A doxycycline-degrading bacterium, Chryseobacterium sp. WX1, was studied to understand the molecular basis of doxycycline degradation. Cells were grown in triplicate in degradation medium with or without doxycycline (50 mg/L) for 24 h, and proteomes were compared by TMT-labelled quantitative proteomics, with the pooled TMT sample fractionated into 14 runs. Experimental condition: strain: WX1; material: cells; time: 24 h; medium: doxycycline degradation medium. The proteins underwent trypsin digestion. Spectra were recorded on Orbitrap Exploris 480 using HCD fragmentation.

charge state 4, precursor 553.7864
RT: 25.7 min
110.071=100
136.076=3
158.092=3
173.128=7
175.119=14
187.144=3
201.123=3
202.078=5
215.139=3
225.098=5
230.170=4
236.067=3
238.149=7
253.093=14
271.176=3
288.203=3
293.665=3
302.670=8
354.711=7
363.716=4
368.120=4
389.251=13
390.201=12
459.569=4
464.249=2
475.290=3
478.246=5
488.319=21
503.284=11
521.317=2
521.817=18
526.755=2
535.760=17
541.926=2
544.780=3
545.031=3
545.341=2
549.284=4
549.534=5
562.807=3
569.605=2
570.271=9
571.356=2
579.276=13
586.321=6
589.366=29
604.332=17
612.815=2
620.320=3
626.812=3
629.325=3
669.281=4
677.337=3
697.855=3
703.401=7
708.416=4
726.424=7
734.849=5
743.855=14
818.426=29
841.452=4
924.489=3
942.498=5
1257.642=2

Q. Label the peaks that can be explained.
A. 175.119 y1 | 288.203 y2 | 389.251 y3 | 488.319 y4 | 589.366 y5 | 726.424 y6 | 363.716 y6(2+) | 841.452 y7 | 942.498 y8 | 1257.642 y11 | 629.325 y11(2+) | 697.855 y12(2+) | 390.201 b1 | 503.284 b2 | 604.332 b3 | 703.401 b4 | 818.426 b5 | 478.246 b6(2+) | 535.760 b7(2+) | 579.276 b8(2+) | 743.855 b11(2+) | 541.926 b12(3+) | 158.092 y1-NH3 | 271.176 y2-NH3 | 571.356 y5-H2O | 708.416 y6-H2O | 354.711 y6-H2O(2+) | 924.489 y8-H2O | 562.807 y10-H2O(2+) | 620.320 y11-H2O(2+) | 586.321 b3-H2O | 526.755 b7-H2O(2+) | 570.271 b8-H2O(2+) | 626.812 b9-H2O(2+) | 677.337 b10-H2O(2+) | 734.849 b11-H2O(2+) | 475.290 a2 | 549.284 p-H2O(4+) | 549.534 p-NH3(4+) | 173.128 TV-CO internal | 187.144 IT-CO internal | 201.123 TV internal | 215.139 IT internal | 225.098 DH-CO internal | 253.093 DH internal | 368.120 DHD internal | 110.071 immonium H | 230.170 cleaved tag

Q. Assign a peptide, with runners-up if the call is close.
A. [TMT6plex]-C[Carbamidomethyl]ITVDHDSLTDHTVTIR (confidence 0.99)